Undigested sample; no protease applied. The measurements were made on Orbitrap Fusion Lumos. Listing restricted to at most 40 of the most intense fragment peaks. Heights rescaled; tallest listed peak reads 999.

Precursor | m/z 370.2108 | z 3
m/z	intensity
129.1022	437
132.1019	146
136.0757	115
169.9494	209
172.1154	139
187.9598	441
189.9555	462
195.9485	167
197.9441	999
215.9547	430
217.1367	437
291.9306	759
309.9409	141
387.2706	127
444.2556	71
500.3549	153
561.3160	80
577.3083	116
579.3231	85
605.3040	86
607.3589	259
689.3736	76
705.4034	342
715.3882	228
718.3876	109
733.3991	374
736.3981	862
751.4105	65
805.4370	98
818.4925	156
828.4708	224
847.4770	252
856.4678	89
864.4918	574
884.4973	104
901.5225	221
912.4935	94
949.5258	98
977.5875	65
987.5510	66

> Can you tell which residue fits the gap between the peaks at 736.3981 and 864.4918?
The observed gap, 128.0937, agrees with the residue mass of lysine (K), 128.0950.

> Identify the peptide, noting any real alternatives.
MIKEFRATL - 99%

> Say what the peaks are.
y1 132.1019; y5 607.3589; y6 736.3981; y7 864.4918; y8 977.5875; b6 805.4370; y6-H2O 718.3876; y7-NH3 847.4770; a2 217.1367; KEFR internal 561.3160

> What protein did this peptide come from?
Kinesin-like protein KIF2C (KIF2C, Q99661), residues 235 to 243.

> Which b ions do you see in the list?
b6.

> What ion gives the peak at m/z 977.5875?
m/z 977.5875: y8, the last 8 residues (IKEFRATL), charge 1+.